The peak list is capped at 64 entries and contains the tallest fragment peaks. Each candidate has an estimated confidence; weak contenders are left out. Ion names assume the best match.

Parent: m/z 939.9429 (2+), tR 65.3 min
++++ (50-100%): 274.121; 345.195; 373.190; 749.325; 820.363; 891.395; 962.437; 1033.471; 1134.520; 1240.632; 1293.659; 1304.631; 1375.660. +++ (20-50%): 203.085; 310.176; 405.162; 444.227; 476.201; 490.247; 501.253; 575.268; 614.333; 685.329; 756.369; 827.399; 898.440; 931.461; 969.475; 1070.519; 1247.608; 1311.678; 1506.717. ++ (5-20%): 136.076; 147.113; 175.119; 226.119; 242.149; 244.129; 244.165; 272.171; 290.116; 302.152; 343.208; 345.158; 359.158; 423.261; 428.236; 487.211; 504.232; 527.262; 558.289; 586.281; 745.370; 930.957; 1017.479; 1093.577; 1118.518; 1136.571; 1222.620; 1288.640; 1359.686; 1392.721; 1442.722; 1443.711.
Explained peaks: 175.119 = y1 | 203.085 = b2 | 226.119 = int TAA-H2O | 242.149 = int AAV | 244.129 = int TAA | 272.171 = y2 | 274.121 = b3 | 302.152 = int AVM | 343.208 = y3 | 345.195 = a4 | 373.190 = b4 | 490.247 = y4 | 504.232 = b5 | 575.268 = b6 | 685.329 = y7-CH4SO | 745.370 = b8 | 749.325 = y7 | 756.369 = y8-CH4SO | 820.363 = y8 | 827.399 = y9-CH4SO | 891.395 = y9 | 898.440 = y10-CH4SO | 962.437 = y10 | 969.475 = y11-CH4SO | 1033.471 = y11 | 1070.519 = y12-CH4SO | 1134.520 = y12 | 1240.632 = y14-CH4SO | 1247.608 = y13 | 1304.631 = y14 | 1375.660 = y15 | 1506.717 = y16
Putative peptide: MAAVMAGLTAAAAGSDM[Oxidation]APR
Estimated confidence: 99%
Monoisotopic mass: 1877.8798 Da | Mass error: -4.5 ppm | Bonds covered: 16 of 19 | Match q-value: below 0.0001 | Organism: Paracoccus denitrificans | Precursor neutral mass: 1877.871 Da

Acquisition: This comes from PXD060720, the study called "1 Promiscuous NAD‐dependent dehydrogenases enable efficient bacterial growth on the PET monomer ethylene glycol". Organism(s): Paracoccus denitrificans SD1. The sample: material: cells. The proteins had been digested by trypsin. MS/MS on Orbitrap Exploris 480, fragmentation by HCD.